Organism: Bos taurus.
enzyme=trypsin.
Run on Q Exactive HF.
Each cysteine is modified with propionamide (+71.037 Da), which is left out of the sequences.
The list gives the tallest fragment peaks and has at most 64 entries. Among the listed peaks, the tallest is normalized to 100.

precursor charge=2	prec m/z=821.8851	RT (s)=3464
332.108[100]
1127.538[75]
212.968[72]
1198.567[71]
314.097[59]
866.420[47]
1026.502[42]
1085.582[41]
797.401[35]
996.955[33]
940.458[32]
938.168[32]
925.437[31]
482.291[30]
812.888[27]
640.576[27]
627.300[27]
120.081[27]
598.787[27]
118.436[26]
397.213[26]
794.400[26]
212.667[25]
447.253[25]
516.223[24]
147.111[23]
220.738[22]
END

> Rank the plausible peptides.
DTDLATTMFEAGKDK (99%)

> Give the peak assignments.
{"y(1)": 147.111, "y(4)": 447.253, "y(7)": 794.400, "y(8)": 925.437, "y(9)": 1026.502, "y(10)": 1127.538, "y(11)": 1198.567, "b(3)": 332.108, "b(5)": 516.223, "b(3)-H2O": 314.097, "prec-H2O^2": 812.888, "Imm-F": 120.081}